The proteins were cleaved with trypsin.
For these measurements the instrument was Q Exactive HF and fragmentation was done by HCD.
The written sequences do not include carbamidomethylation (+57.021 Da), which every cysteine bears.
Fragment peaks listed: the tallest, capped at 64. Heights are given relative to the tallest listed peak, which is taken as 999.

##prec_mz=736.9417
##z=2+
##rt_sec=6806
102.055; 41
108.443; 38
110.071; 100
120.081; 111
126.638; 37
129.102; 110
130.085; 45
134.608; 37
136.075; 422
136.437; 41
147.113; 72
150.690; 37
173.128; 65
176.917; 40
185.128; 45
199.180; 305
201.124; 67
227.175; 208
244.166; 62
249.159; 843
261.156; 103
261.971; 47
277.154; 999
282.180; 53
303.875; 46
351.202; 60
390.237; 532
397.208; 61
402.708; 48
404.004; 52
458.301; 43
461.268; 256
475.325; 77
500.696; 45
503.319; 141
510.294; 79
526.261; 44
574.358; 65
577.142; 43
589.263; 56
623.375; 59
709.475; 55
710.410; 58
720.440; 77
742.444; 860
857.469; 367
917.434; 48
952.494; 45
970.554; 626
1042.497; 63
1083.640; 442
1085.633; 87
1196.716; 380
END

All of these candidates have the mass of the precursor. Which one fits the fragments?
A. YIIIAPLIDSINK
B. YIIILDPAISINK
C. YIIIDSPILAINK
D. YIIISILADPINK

B. Per candidate, the matched b and y ions number 10 for A, 12 for B, 8 for C and 8 for D.

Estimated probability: 99%
Fragment assignments: 129.102 -> y1-H2O | 130.085 -> y1-NH3 | 136.075 -> Imm-Y | 147.113 -> y1 | 173.128 -> int. IS-CO | 185.128 -> int. AI | 199.180 -> int. II-CO | 201.124 -> int. IS | 227.175 -> int. II | 249.159 -> a2 | 261.156 -> y2 | 277.154 -> b2 | 282.180 -> int. PAI | 390.237 -> b3 | 397.208 -> int. LDPA | 461.268 -> y4 | 475.325 -> a4 | 503.319 -> b4 | 574.358 -> y5 | 742.444 -> y7 | 857.469 -> y8 | 970.554 -> y9 | 1083.640 -> y10 | 1196.716 -> y11